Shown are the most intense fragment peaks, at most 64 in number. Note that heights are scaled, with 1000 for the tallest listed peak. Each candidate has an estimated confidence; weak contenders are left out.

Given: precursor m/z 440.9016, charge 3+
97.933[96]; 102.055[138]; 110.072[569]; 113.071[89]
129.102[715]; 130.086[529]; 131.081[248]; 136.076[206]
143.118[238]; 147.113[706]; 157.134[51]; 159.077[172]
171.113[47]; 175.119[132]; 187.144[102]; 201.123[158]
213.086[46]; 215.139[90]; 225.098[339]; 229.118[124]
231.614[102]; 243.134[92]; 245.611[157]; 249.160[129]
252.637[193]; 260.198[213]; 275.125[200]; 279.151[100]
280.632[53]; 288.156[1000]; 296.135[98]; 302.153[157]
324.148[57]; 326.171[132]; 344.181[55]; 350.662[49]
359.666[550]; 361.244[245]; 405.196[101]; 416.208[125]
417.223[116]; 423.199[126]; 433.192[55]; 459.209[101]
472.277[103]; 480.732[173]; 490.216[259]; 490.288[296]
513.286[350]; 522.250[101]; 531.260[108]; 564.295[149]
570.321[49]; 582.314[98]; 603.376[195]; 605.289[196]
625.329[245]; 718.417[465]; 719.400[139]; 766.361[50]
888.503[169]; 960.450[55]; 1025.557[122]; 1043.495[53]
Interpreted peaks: 147.113 -> y1 +K | 260.198 -> y2 +I | 361.244 -> y3 +T | 490.288 -> y4 +E | 603.376 -> y5 +L | 888.503 -> y8 +GID | 1025.557 -> y9 +H | 513.286 -> y9²⁺ | 625.329 -> y11²⁺ +SH | 417.223 -> y11³⁺ | 159.077 -> b2 +AS | 296.135 -> b3 +H | 433.192 -> b4 +H | 490.216 -> b5 +G | 245.611 -> b5²⁺ | 302.153 -> b6²⁺ +I | 359.666 -> b7²⁺ +D | 416.208 -> b8²⁺ +L | 960.450 -> b9 +E | 480.732 -> b9²⁺ | 531.260 -> b10²⁺ +T | 129.102 -> y1-H2O | 130.086 -> y1-NH3 | 472.277 -> y4-H2O | 350.662 -> b7-H2O²⁺ | 1043.495 -> b10-H2O | 522.250 -> b10-H2O²⁺ | 131.081 -> a2 | 405.196 -> a4 | 143.118 -> int. GI-CO | 171.113 -> int. GI | 187.144 -> int. TI-CO | 201.123 -> int. ID-CO | 215.139 -> int. TI | 225.098 -> int. SH | 229.118 -> int. ID | 243.134 -> int. LE | 275.125 -> int. HH | 326.171 -> int. LET-H2O | 344.181 -> int. LET | 423.199 -> int. HGID | 459.209 -> int. DLET | 102.055 -> imm E | 110.072 -> imm H
Best candidate: ASHHGIDLETIK 99%
Matched intensity: 73%; Bond coverage: 11 of 11; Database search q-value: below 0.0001; Source protein: Aspartate--tRNA ligase, cytoplasmic (NEMVEDRAFT_v1g205625, A7S265); Taxon: Nematostella vectensis; Precursor neutral mass: 1319.683 Da; Order not shown by the fragments: none

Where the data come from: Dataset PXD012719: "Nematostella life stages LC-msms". organism=Nematostella vectensis. Protein digestion was performed with trypsin. Fragment spectra were generated by HCD and measured on Q Exactive.